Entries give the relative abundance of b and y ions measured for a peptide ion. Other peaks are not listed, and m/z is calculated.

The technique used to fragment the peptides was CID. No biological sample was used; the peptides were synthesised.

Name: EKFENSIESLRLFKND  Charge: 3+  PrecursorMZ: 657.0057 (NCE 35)
	856.436	100 <y14++>
	648.299	52 <b5>
	718.381	31 <y12++>
	636.335	26 <y5>
	861.465	19 <b14++>
	496.780	16 <y8++>
	782.902	15 <y13++>
	617.843	11 <y10++>
	561.301	10 <y9++>
	534.256	9 <b4>
	848.415	8 <b7>
	797.417	6 <b13++>
	661.359	5 <y11++>
	248.088	4 <y2>
	405.213	4 <b3>
	523.251	4 <y4>
	532.748	4 <b9++>
	792.436	4 <y6>
	376.183	3 <y3>
	453.264	3 <y7++>
	589.290	3 <b10++>
	918.486	3 <b15++>
	920.484	3 <y15++>
	992.552	3 <y8>
	258.145	2 <b2>
	262.129	2 <y4++>
	396.722	2 <y6++>
	735.331	2 <b6>
	977.457	2 <b8>
	1064.490	2 <b9>
	1121.595	2 <y9>
	489.232	1 <b8++>
	667.341	1 <b11++>

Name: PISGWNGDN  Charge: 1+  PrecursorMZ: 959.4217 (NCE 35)
	827.368	100 <b8>
	749.285	31 <y7>
	541.277	19 <b5>
	655.320	16 <b6>
	662.253	7 <y6>
	605.231	5 <y5>
	712.341	5 <b7>
	862.369	5 <y8>
	419.152	3 <y4>

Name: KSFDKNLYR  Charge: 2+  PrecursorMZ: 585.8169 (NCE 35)
	521.769	100 <y8++>
	693.404	48 <y5>
	478.230	44 <b4>
	1042.532	29 <y8>
	565.309	21 <y4>
	955.500	18 <y7>
	808.431	13 <y6>
	175.119	9 <y1>
	451.266	6 <y3>
	606.325	6 <b5>
	338.182	5 <y2>
	498.761	5 <b8++>
	996.515	5 <b8>
	404.719	4 <y6++>
	216.134	2 <b2>

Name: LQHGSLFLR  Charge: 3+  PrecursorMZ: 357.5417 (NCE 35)
	435.271	100 <y3>
	288.203	62 <y2>
	218.139	32 <y3++>
	436.230	23 <b4>
	479.267	19 <y8++>
	523.262	19 <b5>
	175.119	15 <y1>
	274.681	13 <y4++>
	415.238	11 <y7++>
	548.355	11 <y4>
	636.346	11 <b6>
	318.197	9 <y5++>
	346.708	6 <y6++>
	392.211	6 <b7++>
	242.150	4 <b2>
	262.135	4 <b5++>
	379.209	4 <b3>

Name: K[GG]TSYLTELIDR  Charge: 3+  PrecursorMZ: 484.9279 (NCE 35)
	403.230	100 <y3>
	516.314	74 <y4>
	525.777	66 <b8++>
	404.714	40 <b6++>
	373.706	31 <y6++>
	582.319	27 <b9++>
	290.146	24 <y2>
	469.235	23 <b7++>
	645.357	23 <y5>
	707.372	21 <b5>
	511.779	18 <y8++>
	937.463	11 <b7>
	594.288	9 <b4>
	746.404	9 <y6>
	808.420	9 <b6>
	258.661	7 <y4++>
	323.182	7 <y5++>
	354.190	7 <b5++>
	175.119	6 <y1>
	344.193	4 <b2>
	639.832	3 <b10++>
	430.248	2 <y7++>
	431.225	2 <b3>
	555.295	2 <y9++>
	1050.547	1 <b8>

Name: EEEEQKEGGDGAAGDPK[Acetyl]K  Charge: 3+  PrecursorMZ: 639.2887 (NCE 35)
	586.320	100 <y5>
	657.357	71 <y6>
	630.255	43 <b12++>
	665.773	21 <b13++>
	414.271	20 <y3>
	829.387	11 <y16++>
	700.344	9 <y14++>
	529.298	8 <y4>
	728.394	8 <y7>
	751.797	8 <b15++>
	566.225	7 <b10++>
	594.736	7 <b11++>
	764.866	7 <y15++>
	885.377	7 <b17++>
	329.182	6 <y6++>
	785.415	6 <y8>
	259.092	5 <b2>
	572.267	4 <y12++>
	694.284	3 <b14++>
	364.701	2 <y7++>
	393.211	2 <y8++>
	450.725	2 <y9++>
	479.235	2 <y10++>
	507.746	2 <y11++>
	517.178	2 <b4>
	645.236	2 <b5>
	773.331	2 <b6>
	902.374	2 <b7>
	1131.444	2 <b10>
	387.169	1 <b6++>
	388.135	1 <b3>
	451.691	1 <b7++>
	480.201	1 <b8++>
	508.712	1 <b9++>

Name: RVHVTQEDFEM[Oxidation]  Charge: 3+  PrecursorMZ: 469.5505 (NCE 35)
	621.299	100 <b10++>
	557.191	23 <y4>
	483.244	18 <b8++>
	166.053	17 <y1>
	442.164	16 <y3>
	425.730	5 <b7++>
	295.096	3 <y2>
	393.236	2 <b3>
	492.304	2 <b4>
	361.209	1 <b6++>

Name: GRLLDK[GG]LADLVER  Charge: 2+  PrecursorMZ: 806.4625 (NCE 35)
	555.325	100 <b5>
	1057.600	99 <y8>
	516.314	74 <y4>
	1096.611	72 <b9>
	797.463	28 <b6>
	777.952	15 <y12++>
	1437.806	14 <b12>
	702.378	9 <y6>
	631.341	7 <y5>
	815.462	6 <y7>
	981.584	6 <b8>
	1172.627	6 <y9>
	910.547	5 <b7>
	440.298	4 <b4>
	605.351	4 <b10++>
	699.901	4 <y11++>
	1209.695	4 <b10>
	1308.763	4 <b11>
	1398.795	4 <y11>
	403.230	3 <y3>
	719.407	3 <b12++>
	304.162	2 <y2>
	327.214	2 <b3>
	455.777	2 <b7++>
	529.304	2 <y8++>
	643.359	2 <y10++>
	1285.711	2 <y10>
	399.235	1 <b6++>
	491.296	1 <b8++>
	654.885	1 <b11++>

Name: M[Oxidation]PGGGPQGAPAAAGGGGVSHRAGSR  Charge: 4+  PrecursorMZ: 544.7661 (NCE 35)
	469.911	100 <y16+++>
	704.364	90 <y16++>
	769.330	32 <b9>
	620.319	18 <y14++>
	698.293	17 <b8>
	584.800	15 <y13++>
	770.402	13 <y7>
	520.771	12 <y11++>
	644.656	7 <y23+++>
	655.837	7 <y15++>
	385.704	4 <y7++>
	492.260	4 <y10++>
	768.393	4 <y18++>
	463.749	3 <y9++>
	390.210	2 <y4>
	413.882	2 <y14+++>
	416.160	2 <b5>
	493.591	2 <y17+++>
	512.598	2 <y18+++>
	513.213	2 <b6>
	549.282	2 <y12++>
	641.271	2 <b7>
	667.982	2 <b24+++>
	937.420	2 <b11>
	245.095	1 <b2>
	587.635	1 <y20+++>
	596.285	1 <b21+++>

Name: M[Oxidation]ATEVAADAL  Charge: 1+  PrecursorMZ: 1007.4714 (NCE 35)
	876.377	100 <b9>
	805.340	55 <b8>
	690.313	24 <b7>
	548.238	21 <b5>
	619.276	18 <b6>
	449.170	6 <b4>
	559.309	6 <y6>
	688.351	6 <y7>
	789.399	3 <y8>
	460.240	2 <y5>

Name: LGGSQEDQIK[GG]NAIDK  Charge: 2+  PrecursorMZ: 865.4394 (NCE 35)
	808.897	100 <y14++>
	802.442	98 <y6>
	560.304	59 <y5>
	1158.611	58 <y9>
	1170.575	46 <b10>
	915.526	41 <y7>
	1043.584	39 <y8>
	780.387	37 <y13++>
	1287.654	34 <y10>
	1468.739	33 <b13>
	928.437	31 <b9>
	687.294	27 <b7>
	751.876	20 <y12++>
	446.261	19 <y4>
	792.387	17 <b14++>
	815.353	16 <b8>
	1355.655	16 <b12>
	375.224	15 <y3>
	1284.618	14 <b11>
	262.140	12 <y2>
	734.873	10 <b13++>
	1583.766	10 <b14>
	572.267	8 <b6>
	443.225	6 <b5>
	678.331	6 <b12++>
	642.813	4 <b11++>
	1415.713	4 <y11>
	708.360	3 <y11++>
	315.166	2 <b4>
	458.267	1 <y7++>
	579.809	1 <y9++>
	585.791	1 <b10++>